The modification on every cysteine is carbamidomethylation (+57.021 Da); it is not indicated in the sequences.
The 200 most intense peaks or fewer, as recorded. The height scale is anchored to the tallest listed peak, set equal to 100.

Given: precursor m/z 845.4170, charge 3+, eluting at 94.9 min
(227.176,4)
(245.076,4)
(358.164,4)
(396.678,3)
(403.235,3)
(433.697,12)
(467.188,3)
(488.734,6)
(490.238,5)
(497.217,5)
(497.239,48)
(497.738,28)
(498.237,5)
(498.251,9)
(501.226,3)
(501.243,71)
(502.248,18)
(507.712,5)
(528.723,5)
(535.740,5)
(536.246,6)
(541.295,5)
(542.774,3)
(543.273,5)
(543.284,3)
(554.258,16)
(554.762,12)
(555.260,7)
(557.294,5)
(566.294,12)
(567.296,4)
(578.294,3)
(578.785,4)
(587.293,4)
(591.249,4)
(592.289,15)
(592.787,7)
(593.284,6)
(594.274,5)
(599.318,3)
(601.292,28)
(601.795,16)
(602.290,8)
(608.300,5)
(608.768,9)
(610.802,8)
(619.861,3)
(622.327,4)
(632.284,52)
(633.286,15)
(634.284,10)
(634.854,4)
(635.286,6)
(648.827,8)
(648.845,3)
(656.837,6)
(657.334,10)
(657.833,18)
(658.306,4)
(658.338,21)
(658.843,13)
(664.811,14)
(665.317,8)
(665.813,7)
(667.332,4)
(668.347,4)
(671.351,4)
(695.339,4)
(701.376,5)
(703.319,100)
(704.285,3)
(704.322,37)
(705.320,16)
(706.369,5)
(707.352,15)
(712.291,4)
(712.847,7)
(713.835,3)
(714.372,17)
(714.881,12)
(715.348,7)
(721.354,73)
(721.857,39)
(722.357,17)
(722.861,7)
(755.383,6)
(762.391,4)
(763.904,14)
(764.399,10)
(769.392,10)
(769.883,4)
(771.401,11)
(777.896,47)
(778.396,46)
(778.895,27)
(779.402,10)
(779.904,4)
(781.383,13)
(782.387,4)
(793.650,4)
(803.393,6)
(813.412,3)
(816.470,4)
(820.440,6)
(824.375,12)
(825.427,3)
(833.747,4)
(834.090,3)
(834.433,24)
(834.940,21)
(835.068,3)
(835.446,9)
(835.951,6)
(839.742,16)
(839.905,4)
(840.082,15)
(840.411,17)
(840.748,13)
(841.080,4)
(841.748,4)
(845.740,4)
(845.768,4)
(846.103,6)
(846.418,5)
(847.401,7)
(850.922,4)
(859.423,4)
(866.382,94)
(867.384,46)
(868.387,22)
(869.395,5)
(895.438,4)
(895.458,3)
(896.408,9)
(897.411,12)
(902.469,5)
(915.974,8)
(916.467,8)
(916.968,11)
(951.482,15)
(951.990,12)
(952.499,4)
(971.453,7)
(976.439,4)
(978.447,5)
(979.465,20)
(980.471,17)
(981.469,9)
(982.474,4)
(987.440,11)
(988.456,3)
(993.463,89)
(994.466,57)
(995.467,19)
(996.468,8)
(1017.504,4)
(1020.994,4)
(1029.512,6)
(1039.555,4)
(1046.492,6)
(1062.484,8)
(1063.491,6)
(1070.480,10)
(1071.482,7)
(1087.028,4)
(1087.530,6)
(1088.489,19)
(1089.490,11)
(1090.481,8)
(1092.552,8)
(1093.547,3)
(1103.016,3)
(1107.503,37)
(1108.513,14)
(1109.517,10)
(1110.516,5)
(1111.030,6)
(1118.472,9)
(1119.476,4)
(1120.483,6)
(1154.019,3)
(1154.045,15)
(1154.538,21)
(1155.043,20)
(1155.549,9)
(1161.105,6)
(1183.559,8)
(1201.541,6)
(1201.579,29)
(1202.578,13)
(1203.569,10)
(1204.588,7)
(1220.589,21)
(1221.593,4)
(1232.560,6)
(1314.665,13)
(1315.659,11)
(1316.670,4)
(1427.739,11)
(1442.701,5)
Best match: DDELTHLYTLILNPDNTYEVR (confident, 99%)
PTMs: none
Elemental formula: C112H172N28O39
Theoretical neutral mass: 2533.2336 Da
Precursor mass error: -1.8 ppm
Share of listed intensity explained: 35%
Observed mass: 2533.229 Da
Order taken from the database: D1-L7, E19-R21
Identified fragments:
m/z 403.235: y(3)
m/z 497.239: y(8)++
m/z 497.738: y(8)++ isotope
m/z 498.237: y(8)++ 2nd isotope
m/z 535.740: b(9)-H2O++
m/z 536.246: b(9)-H2O++ isotope
m/z 554.258: y(9)++
m/z 554.762: y(9)++ isotope
m/z 555.260: y(9)++ 2nd isotope
m/z 566.294: y(4)
m/z 567.296: y(4) isotope
m/z 592.289: b(10)-H2O++
m/z 592.787: b(10)-H2O++ isotope
m/z 593.284: b(10)-H2O++ 2nd isotope
m/z 601.292: b(10)++
m/z 601.795: b(10)++ isotope
m/z 610.802: y(10)++
m/z 648.827: b(11)-H2O++
m/z 657.833: b(11)++
m/z 658.338: y(11)-H2O++
m/z 658.843: y(11)-H2O++ isotope
m/z 667.332: y(5)
m/z 714.372: b(12)++
m/z 762.391: b(13)-H2O++
m/z 771.401: b(13)++
m/z 781.383: y(6)
m/z 782.387: y(6) isotope
m/z 824.375: b(7)
m/z 839.742: parent-NH3+++
m/z 840.082: parent-NH3+++ isotope
m/z 840.411: parent-NH3+++ 2nd isotope
m/z 840.748: parent-NH3+++ 3rd isotope
m/z 896.408: y(7)
m/z 976.439: y(8)-NH3
m/z 987.440: b(8)
m/z 993.463: y(8)
m/z 994.466: y(8) isotope
m/z 995.467: y(8) 2nd isotope
m/z 996.468: y(8) 3rd isotope
m/z 1070.480: b(9)-H2O
m/z 1071.482: b(9)-H2O isotope
m/z 1088.489: b(9)
m/z 1089.490: b(9) isotope
m/z 1107.503: y(9)
m/z 1108.513: y(9) isotope
m/z 1109.517: y(9) 2nd isotope
m/z 1110.516: y(9) 3rd isotope
m/z 1183.559: b(10)-H2O
m/z 1201.579: b(10)
m/z 1202.578: b(10) isotope
m/z 1220.589: y(10)
m/z 1314.665: b(11)
m/z 1315.659: b(11) isotope
m/z 1316.670: b(11) 2nd isotope
m/z 1427.739: b(12)
Another precursor seems to contribute: LLSQDYNHLLDELLYAMPNDR/3 at m/z 845.08, with b(2) 227.176, y(4) 501.243, b(5) 557.294, y(5) 632.284, y(6) 703.319, y(7) 866.382, b(8) 971.453, y(8) 979.465, y(9) 1092.552, y(10) 1221.593

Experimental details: Source organism: Adineta vaga. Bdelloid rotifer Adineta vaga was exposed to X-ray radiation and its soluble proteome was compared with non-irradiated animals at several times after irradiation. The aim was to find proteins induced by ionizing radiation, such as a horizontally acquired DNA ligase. Recorded for this sample: material: whole animal soluble protein extract. The peptides result from digestion with trypsin. MS instrument: timsTOF Pro.